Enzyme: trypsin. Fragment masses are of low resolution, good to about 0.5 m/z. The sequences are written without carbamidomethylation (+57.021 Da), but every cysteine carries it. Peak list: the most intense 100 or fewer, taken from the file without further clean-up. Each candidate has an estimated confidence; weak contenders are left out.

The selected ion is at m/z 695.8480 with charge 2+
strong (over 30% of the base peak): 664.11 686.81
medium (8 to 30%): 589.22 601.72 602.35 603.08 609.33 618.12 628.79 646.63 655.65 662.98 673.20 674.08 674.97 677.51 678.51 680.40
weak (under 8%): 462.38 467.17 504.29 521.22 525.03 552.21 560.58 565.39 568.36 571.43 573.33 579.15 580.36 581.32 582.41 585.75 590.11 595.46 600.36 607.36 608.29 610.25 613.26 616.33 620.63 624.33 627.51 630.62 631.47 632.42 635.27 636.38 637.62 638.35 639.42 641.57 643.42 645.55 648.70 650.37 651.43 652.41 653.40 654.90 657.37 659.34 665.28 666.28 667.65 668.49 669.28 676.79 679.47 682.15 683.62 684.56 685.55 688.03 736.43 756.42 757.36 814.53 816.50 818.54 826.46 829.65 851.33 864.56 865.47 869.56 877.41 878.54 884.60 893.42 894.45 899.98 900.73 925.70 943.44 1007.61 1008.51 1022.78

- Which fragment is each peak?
  609.33 y5; 893.42 y7 +HM(ox); 635.27 b6; 618.12 y10++ or b6-NH3; 686.81 p-H2O++; 610.25 y5 isotope

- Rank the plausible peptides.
  GVNLNHM(ox)FSVTR
Match confidence: 99%

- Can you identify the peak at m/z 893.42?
  The signal at m/z 893.42 corresponds to y7, namely the last 7 residues (HMFSVTR), charge 1+.

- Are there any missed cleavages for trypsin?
  The peptide contains none.